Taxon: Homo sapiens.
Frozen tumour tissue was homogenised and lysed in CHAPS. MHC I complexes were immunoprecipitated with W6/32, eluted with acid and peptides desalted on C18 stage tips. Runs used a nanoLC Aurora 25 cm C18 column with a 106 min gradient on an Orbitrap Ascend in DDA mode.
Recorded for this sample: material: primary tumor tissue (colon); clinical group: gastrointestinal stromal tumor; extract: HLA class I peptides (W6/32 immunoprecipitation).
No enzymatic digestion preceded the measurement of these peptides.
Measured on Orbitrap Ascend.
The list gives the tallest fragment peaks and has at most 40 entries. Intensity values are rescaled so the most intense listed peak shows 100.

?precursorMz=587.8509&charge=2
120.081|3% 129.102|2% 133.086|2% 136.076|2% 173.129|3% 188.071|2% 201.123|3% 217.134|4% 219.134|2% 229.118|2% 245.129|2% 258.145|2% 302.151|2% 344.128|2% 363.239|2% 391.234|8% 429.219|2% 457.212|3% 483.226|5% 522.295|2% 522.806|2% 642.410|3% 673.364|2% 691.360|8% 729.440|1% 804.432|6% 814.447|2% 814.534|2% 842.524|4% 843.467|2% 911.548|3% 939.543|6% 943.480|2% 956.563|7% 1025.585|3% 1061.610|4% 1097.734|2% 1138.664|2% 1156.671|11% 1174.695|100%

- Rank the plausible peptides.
  RPFKISLNSL [0.99]

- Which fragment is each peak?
  1174.695 (precursor), 956.563 (b8), 939.543 (b8-NH3), 842.524 (b7), 120.081 (imm F), 642.410 (b5), 1025.585 (b9-H2O), 201.123 (y2-H2O), 219.134 (y2), 522.295 (b9^2+), 814.534 (a7), 729.440 (b6)

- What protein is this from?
  Copine-3 (CPNE3, O75131), residues 192 to 201.

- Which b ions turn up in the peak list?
  b5, b6, b7, b8 and b9.

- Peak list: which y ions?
  y2.